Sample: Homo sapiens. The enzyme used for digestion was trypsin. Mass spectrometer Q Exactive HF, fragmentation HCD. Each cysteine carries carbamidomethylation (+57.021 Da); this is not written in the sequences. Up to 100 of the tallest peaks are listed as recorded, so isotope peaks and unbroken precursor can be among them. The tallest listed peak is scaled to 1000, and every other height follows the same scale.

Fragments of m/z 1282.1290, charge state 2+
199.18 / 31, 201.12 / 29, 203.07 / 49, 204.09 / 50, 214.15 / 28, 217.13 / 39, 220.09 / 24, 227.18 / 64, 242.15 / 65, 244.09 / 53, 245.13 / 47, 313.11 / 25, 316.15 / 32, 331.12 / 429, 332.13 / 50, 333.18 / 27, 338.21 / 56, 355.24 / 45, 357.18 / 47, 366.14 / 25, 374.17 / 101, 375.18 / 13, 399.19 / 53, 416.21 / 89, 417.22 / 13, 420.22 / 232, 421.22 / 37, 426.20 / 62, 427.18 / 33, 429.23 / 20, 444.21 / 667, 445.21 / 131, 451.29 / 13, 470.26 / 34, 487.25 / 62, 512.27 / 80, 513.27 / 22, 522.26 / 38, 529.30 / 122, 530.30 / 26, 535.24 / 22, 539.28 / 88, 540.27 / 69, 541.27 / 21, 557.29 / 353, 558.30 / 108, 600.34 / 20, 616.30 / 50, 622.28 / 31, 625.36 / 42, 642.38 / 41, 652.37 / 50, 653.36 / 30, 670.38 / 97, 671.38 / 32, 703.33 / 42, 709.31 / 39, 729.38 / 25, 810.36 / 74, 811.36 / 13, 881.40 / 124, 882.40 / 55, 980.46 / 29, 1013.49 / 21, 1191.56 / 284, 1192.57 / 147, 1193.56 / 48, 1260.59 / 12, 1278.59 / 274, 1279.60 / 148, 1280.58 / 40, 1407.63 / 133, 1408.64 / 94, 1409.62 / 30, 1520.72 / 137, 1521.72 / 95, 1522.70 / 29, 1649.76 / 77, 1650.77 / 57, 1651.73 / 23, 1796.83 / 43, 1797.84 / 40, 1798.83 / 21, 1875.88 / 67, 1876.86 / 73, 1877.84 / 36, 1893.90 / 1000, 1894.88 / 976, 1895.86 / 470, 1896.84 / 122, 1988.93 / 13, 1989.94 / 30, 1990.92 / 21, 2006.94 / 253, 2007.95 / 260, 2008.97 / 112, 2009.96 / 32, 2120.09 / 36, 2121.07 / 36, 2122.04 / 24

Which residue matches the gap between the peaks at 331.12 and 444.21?
The spacing comes out at 113.09. That corresponds to leucine or isoleucine (L/I), residue mass 113.08.

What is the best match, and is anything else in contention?
SDQLILPFELESPNVATSSDSGTR (confidence 99%)

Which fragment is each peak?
{"199.18": "int(LI-CO)", "203.07": "b2", "214.15": "int(QL-CO)", "217.13": "int(PF-CO)", "227.18": "int(LI)", "242.15": "int(QL)", "244.09": "int(DQ)", "245.13": "int(PF)", "313.11": "b3-H2O", "331.12": "b3", "332.13": "b3 isotope", "333.18": "y3", "355.24": "int(QLI)", "357.18": "int(DQL)", "374.17": "int(PFE)", "375.18": "int(PFE) isotope", "416.21": "a4", "417.22": "a4 isotope", "420.22": "y4", "421.22": "y4 isotope", "426.20": "b4-H2O", "427.18": "b4-NH3", "444.21": "b4", "445.21": "b4 isotope", "470.26": "int(DQLI)", "487.25": "int(LPFE)", "529.30": "a5", "530.30": "a5 isotope", "535.24": "y5", "539.28": "b5-H2O", "540.27": "b5-NH3", "557.29": "b5", "558.30": "b5 isotope", "616.30": "int(PFELE)", "622.28": "y6", "642.38": "a6", "652.37": "b6-H2O", "653.36": "b6-NH3", "670.38": "b6", "671.38": "b6 isotope", "703.33": "int(PFELES)", "709.31": "y7", "810.36": "y8", "881.40": "y9", "882.40": "y9 isotope", "980.46": "y10", "1191.56": "y12", "1192.57": "y12 isotope", "1260.59": "y13-H2O", "1278.59": "y13", "1279.60": "y13 isotope", "1407.63": "y14", "1408.64": "y14 isotope", "1520.72": "y15", "1521.72": "y15 isotope", "1649.76": "y16", "1650.77": "y16 isotope", "1796.83": "y17", "1797.84": "y17 isotope", "1875.88": "y18-H2O", "1876.86": "y18-NH3", "1893.90": "y18", "1989.94": "y19-NH3", "2006.94": "y19", "2007.95": "y19 isotope"}

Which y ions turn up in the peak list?
y3, y4, y5, y6, y7, y8, y9, y10, y12, y13, y14, y15, y16, y17, y18 and y19.

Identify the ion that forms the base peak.
You are looking at y18 at m/z 1893.90, which corresponds to the last 18 residues (PFELESPNVATSSDSGTR), charge 1+.

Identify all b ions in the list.
b2, b3, b4, b5 and b6.